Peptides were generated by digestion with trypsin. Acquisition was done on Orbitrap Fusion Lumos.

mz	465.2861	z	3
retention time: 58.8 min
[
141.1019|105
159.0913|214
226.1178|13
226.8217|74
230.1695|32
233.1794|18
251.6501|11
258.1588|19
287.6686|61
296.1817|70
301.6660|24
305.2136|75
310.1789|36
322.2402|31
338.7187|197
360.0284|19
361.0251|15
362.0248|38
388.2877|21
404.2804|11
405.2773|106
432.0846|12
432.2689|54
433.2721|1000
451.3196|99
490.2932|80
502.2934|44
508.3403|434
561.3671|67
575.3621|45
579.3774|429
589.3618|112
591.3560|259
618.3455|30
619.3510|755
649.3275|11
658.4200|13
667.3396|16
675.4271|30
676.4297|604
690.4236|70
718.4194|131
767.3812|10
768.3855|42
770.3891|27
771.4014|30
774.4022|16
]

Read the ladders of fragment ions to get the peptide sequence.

Precursor m/z 465.2861 at 3+ works out to 1392.836 Da neutral mass.

y series read C-terminus first; origin at water plus a proton (19.018):
y1 451.3196: +432.3018 = K(+304.21)
y2 508.3403: +57.0207 = G
y3 579.3774: +71.0371 = A
y4 676.4297: +97.0523 = P
Step from the last y ion to MH+: 717.41 = a gap, not read here

Take a proton (1.007) as the start and read the b series from the N-terminus:
b1 433.2721: +432.2648 = Q with the terminal +304.21
b2 619.3510: +186.0789 = W
b3 718.4194: +99.0684 = V

matched_peptide = [+304.2071]-QWVPAGK[+304.2071]; calculated_mass = 1392.837 Da.

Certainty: 99%
Peak annotations:
mz,ion
451.3196,y1 +K[+304.2071]
508.3403,y2 +G
579.3774,y3 +A
676.4297,y4 +P
338.7187,y4 2+
433.2721,b1 +[+304.2071]-Q
619.3510,b2 +W
718.4194,b3 +V
561.3671,y3-H2O
658.4200,y4-H2O
405.2773,a1
591.3560,a2
690.4236,a3
226.1178,int. PAG
159.0913,imm(W)
305.2136,tag ion